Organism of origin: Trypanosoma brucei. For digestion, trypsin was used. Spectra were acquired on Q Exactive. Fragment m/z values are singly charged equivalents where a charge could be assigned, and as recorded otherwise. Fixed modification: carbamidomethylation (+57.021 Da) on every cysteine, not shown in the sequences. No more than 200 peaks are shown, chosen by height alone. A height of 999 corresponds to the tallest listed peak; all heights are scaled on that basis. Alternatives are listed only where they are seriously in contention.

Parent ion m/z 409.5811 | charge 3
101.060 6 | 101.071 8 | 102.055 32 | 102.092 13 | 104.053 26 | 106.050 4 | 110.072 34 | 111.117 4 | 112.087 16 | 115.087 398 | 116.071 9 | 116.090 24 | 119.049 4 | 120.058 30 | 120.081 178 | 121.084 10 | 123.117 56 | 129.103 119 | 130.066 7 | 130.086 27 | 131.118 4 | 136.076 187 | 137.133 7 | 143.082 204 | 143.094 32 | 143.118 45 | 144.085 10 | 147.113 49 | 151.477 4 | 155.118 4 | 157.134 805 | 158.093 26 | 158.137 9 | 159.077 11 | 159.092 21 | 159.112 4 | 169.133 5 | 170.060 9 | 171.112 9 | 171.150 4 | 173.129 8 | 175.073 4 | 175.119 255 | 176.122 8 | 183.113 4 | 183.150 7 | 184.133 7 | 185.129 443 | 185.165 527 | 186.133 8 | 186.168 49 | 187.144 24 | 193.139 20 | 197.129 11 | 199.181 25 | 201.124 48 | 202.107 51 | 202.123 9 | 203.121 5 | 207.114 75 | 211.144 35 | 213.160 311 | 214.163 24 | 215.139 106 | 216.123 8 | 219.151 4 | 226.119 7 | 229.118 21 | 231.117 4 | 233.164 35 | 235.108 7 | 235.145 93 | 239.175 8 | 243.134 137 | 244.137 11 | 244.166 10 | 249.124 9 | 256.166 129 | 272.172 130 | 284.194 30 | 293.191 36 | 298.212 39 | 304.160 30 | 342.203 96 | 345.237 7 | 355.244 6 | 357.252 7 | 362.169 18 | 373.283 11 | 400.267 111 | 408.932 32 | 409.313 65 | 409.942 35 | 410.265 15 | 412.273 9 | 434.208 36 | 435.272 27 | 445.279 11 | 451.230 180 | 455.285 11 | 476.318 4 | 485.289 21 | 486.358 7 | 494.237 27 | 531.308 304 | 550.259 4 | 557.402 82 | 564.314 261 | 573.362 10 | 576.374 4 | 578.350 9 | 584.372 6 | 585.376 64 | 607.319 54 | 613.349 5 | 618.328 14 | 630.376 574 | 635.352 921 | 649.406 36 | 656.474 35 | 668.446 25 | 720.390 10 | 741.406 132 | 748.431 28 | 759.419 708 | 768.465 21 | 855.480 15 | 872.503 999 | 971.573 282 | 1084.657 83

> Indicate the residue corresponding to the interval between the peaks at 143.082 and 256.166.
Difference 113.084, in line with leucine or isoleucine (L/I) (residue mass 113.084).

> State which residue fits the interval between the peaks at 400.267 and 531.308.
The residue matching the gap of 131.041 is methionine (M), residue mass 131.040.

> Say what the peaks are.
- y1 +R, 175.12
- y2 +P, 272.17
- y3 +K, 400.27
- y4 +M, 531.31
- y5 +V, 630.38
- y6 +E, 759.42
- y7 +L, 872.50
- y8 +V, 971.57
- y9 +L, 1084.66
- y10^2 +A, 578.35
- b2 +AA, 143.08
- b3 +L, 256.17
- y1-NH3, 158.09
- y5-NH3, 613.35
- y6-H2O, 741.41
- y7-NH3, 855.48
- a2, 115.09
- int(AL-CO), 157.13
- int(AL), 185.13
- int(LV-CO), 185.17
- int(EV-CO), 201.12
- int(VM-CO), 203.12
- int(LV), 213.16
- int(LE-CO), 215.14
- int(EV), 229.12
- int(VM), 231.12
- int(LE), 243.13
- int(VLE), 342.20
- int(LVLE), 455.29
- immonium E, 102.06
- immonium M, 104.05
- immonium R-NH3, 112.09
- a2 isotope, 116.09
- b2 isotope, 144.09
- int(AL-CO) isotope, 158.14
- y1 isotope, 176.12
- int(AL) isotope, 186.13
- int(LV-CO) isotope, 186.17
- int(LV) isotope, 214.16
- int(LE) isotope, 244.14

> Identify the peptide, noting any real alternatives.
AALVLEVMKPR - 99%

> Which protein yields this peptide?
Uncharacterized protein (Tb08.28A12.300, Q57WK2), residues 178 to 188.

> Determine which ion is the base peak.
Assignment for m/z 872.503: y7, i.e. the last 7 residues (LEVMKPR), charge 1+.

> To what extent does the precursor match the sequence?
We calculate m/z 409.5812, so the error is -0.2 ppm.